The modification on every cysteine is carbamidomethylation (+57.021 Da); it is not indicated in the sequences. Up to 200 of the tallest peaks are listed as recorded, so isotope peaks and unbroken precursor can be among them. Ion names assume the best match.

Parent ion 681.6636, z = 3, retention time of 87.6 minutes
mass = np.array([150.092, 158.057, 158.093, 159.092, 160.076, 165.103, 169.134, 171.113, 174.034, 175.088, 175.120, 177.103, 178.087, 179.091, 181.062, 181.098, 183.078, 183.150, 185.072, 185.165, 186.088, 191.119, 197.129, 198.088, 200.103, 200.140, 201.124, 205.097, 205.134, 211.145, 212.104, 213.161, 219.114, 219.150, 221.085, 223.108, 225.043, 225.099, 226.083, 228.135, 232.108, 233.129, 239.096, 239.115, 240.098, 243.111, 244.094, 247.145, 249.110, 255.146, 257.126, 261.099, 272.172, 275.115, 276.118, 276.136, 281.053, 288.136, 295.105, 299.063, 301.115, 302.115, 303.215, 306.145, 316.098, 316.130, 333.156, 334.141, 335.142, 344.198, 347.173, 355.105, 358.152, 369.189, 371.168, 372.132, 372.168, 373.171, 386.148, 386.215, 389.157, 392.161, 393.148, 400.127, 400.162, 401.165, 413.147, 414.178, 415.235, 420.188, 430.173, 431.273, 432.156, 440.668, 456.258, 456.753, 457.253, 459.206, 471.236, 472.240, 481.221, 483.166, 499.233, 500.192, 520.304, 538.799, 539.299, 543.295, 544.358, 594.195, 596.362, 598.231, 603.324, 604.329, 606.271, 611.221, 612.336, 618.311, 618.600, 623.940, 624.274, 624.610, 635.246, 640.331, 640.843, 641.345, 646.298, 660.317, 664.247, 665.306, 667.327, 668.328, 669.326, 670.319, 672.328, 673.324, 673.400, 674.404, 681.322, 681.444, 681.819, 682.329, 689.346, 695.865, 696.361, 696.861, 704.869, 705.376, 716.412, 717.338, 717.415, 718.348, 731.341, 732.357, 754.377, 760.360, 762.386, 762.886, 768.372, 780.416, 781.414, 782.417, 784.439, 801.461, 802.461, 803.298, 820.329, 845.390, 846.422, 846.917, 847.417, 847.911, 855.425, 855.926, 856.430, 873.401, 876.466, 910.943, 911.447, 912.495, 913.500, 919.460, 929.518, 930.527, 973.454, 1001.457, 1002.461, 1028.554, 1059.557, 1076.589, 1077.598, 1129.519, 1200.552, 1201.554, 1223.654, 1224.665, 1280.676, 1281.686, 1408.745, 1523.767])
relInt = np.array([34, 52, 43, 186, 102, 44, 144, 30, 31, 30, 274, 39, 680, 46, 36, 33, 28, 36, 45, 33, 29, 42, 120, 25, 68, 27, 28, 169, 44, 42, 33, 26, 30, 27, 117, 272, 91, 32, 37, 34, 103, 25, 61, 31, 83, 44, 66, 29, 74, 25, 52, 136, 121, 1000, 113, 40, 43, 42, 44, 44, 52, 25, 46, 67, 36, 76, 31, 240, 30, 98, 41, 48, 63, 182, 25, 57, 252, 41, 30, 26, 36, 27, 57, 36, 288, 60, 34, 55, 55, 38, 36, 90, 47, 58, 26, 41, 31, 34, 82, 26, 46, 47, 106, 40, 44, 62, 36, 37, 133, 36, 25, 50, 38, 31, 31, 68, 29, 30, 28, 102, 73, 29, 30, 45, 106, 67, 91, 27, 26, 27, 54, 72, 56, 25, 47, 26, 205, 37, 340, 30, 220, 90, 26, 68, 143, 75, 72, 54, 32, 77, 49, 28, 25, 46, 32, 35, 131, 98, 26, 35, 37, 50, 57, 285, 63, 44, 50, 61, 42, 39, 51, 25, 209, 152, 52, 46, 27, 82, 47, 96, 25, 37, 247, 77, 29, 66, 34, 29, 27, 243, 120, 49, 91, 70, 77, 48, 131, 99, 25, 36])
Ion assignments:
y1-NH3	158.09
W immonium	159.09
y1	175.12
internal-GF-CO	177.10
a1	178.09
a1 M+1	179.09
internal-QG	186.09
internal-GF	205.10
internal-DQ	244.09
internal-QQ	257.13
internal-FQ	276.14
internal-DQG	301.12
internal-WD	302.12
y2	303.22
a2	306.15
b2-H2O	316.13
internal-QGF	333.16
b2	334.14
b2 M+1	335.14
internal-QWD	430.17
y3	431.27
y7-H2O^2	456.26
y7-NH3^2	456.75
y7-NH3^2 M+1	457.25
y8^2	538.80
y8^2 M+1	539.30
y4	544.36
y9-H2O^2	603.32
y9^2	612.34
b4	635.25
y10^2	640.84
y10^2 M+1	641.35
y5	673.40
y5 M+1	674.40
y11-H2O^2	695.87
y11-NH3^2	696.36
y11-NH3^2 M+1	696.86
y11^2	704.87
y11^2 M+1	705.38
y12^2	762.39
y12^2 M+1	762.89
y6-NH3	784.44
y6	801.46
y6 M+1	802.46
b6-NH3	803.30
b6	820.33
y13-H2O^2	846.42
y13-H2O^2 M+1	846.92
y13-H2O^2 M+2	847.42
y13^2	855.43
y13^2 M+1	855.93
y13^2 M+2	856.43
y14-NH3^2	910.94
y14-NH3^2 M+1	911.45
y7-NH3	912.50
y7-NH3 M+1	913.50
y14^2	919.46
y7	929.52
y7 M+1	930.53
y8-NH3	1059.56
y8	1076.59
y8 M+1	1077.60
y9	1223.65
y9 M+1	1224.67
y10	1280.68
y10 M+1	1281.69
y11	1408.75
y12	1523.77
Candidates:
- [Acetyl]-YQWDQGFFQQEIQKR, 0.85
Mods: acetylation on the N-terminus; Molecular formula: C94H131N25O27; Calculated monoisotopic mass: 2041.9646 Da; Precursor mass error: +2.1 ppm; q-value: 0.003; Organism: Chlamydomonas reinhardtii; Precursor neutral mass: 2041.969 Da

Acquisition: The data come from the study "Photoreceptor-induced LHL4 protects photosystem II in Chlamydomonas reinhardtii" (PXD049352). The sample was prepared from Chlamydomonas reinhardtii. The protease here was trypsin. Data were collected on Orbitrap Exploris 480.